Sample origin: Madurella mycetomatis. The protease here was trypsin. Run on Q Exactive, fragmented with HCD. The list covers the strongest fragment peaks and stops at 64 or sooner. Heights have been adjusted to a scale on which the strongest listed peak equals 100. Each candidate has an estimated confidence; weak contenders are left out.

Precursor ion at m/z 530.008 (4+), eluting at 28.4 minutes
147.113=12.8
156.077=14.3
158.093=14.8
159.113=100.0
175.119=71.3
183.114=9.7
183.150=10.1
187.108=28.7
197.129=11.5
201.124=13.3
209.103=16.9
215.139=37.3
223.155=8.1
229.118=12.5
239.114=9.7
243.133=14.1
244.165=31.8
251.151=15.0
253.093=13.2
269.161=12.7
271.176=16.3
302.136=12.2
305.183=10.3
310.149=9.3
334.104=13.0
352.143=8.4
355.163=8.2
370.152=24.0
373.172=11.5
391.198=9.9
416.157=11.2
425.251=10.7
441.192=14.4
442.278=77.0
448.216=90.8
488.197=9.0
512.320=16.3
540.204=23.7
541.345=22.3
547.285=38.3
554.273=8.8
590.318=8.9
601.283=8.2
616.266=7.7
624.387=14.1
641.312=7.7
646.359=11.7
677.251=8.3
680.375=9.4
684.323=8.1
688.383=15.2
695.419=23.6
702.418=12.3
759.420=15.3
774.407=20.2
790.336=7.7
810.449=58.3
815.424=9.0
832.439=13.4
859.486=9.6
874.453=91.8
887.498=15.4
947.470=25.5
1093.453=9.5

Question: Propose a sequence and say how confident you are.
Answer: MTHALSSSYDHLQVVGSER
Match probability: 0.99
Competing matches: -

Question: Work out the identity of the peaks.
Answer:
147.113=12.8 n/a
156.077=14.3 n/a
158.093=14.8 y1-NH3+
159.113=100.0 n/a
175.119=71.3 y1+
183.114=9.7 n/a
183.150=10.1 n/a
187.108=28.7 n/a
197.129=11.5 n/a
201.124=13.3 n/a
209.103=16.9 n/a
215.139=37.3 n/a
223.155=8.1 n/a
229.118=12.5 n/a
239.114=9.7 n/a
243.133=14.1 n/a
244.165=31.8 n/a
251.151=15.0 n/a
253.093=13.2 n/a
269.161=12.7 n/a
271.176=16.3 n/a
302.136=12.2 n/a
305.183=10.3 n/a
310.149=9.3 int THA
334.104=13.0 n/a
352.143=8.4 b3-H2O+
355.163=8.2 n/a
370.152=24.0 b3+
373.172=11.5 int VGSE
391.198=9.9 y3+
416.157=11.2 int YDH
425.251=10.7 n/a
441.192=14.4 b4+
442.278=77.0 n/a
448.216=90.8 y4+
488.197=9.0 n/a
512.320=16.3 n/a
540.204=23.7 n/a
541.345=22.3 n/a
547.285=38.3 y5+
554.273=8.8 b5+
590.318=8.9 n/a
601.283=8.2 n/a
616.266=7.7 n/a
624.387=14.1 n/a
641.312=7.7 b6+
646.359=11.7 y6+
677.251=8.3 n/a
680.375=9.4 n/a
684.323=8.1 n/a
688.383=15.2 n/a
695.419=23.6 n/a
702.418=12.3 n/a
759.420=15.3 n/a
774.407=20.2 y7+
790.336=7.7 n/a
810.449=58.3 n/a
815.424=9.0 n/a
832.439=13.4 n/a
859.486=9.6 n/a
874.453=91.8 n/a
887.498=15.4 y8+
947.470=25.5 n/a
1093.453=9.5 b10+

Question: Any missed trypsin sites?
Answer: It has none.

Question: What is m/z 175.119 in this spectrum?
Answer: m/z 175.119 represents y1+, namely the last residue (R), charge 1+.

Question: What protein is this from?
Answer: arginine--tRNA ligase (MMYC01_201826, A0A175WFY8), residues 590 to 608.